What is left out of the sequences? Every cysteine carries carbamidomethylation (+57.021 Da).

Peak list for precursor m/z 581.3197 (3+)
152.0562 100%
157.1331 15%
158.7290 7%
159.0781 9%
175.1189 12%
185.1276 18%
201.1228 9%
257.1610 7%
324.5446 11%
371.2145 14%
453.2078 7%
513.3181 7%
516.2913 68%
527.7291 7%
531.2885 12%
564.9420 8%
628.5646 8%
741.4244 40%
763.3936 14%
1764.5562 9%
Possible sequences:
  ASLSGGVSSLAAPISTAPR, toss-up
Peak identities: 175.1189 y1 +R | 531.2885 y5 | 741.4244 y7 +PI | 371.2145 y7++ | 159.0781 b2 +AS

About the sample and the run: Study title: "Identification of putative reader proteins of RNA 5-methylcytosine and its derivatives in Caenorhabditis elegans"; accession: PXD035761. Sample origin: Caenorhabditis elegans. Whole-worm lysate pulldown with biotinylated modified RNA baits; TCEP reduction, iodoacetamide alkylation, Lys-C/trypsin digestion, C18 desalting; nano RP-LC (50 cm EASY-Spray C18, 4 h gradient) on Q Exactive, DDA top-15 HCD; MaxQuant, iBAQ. Experimental condition: material: whole worm lysate, RNA bait pulldown; time: gravid adult; medium: NGM plates with E. coli HB101. Proteolytic enzyme: trypsin. Data acquired on Q Exactive. Fragments with a clear isotope pattern were recalculated as singly charged ions.